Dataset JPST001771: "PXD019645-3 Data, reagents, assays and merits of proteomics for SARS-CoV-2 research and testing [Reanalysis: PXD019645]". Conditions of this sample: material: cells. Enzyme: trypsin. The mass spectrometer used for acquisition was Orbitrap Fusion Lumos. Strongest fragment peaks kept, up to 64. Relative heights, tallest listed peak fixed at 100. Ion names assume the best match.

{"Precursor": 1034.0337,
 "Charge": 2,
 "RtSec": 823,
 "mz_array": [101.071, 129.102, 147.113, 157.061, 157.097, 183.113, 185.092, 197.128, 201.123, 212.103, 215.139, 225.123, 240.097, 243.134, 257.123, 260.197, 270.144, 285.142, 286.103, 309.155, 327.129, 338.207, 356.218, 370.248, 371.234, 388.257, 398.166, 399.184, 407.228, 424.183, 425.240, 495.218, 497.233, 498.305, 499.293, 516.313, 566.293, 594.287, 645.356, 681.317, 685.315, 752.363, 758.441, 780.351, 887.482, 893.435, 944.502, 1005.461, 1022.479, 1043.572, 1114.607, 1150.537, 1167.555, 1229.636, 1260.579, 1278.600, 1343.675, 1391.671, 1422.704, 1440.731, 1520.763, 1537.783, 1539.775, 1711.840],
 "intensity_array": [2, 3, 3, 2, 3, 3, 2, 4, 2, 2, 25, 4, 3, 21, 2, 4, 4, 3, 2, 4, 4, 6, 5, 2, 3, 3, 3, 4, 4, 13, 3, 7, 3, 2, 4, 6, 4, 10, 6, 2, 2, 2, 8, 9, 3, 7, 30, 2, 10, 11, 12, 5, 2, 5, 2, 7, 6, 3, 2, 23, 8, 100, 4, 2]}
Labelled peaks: 1537.783 y14 | 944.502 y8 | 215.139 a2 | 1440.731 y13 | 243.134 b2 | 424.183 internal PPND | 1114.607 y10 | 1043.572 y9 | 594.287 internal PPNDAV | 758.441 y6 | 1520.763 y14-NH3 | 495.218 internal PPNDA | 645.356 y5 | 338.207 b3-H2O | 516.313 y4 | 1343.675 y12 | 356.218 b3 | 1229.636 y11 | 260.197 y2 | 225.123 b2-H2O | 327.129 internal PND | 309.155 internal PPN | 147.113 y1 | 183.113 internal LS-H2O | 398.166 internal PNDA | 388.257 y3 | 157.097 internal VG | 425.240 b4-H2O | 887.482 y7 | 497.233 internal PNDAV | 129.102 y1-H2O | 201.123 internal LS | 212.103 internal PN | 185.092 internal SP | 1711.840 y16 | 257.123 internal QQ | 1422.704 b14 | 498.305 y4-H2O | 101.071 imm Q
Peptide call: EILSSPPNDAVGELEQQLK
Probability correct: 0.99
Modified residues: none; Elemental formula: C89H147N23O33; Monoisotopic mass: 2066.0532 Da; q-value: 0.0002; Measured neutral mass: 2066.053 Da; Order not fixed by the main ion series: E1-I2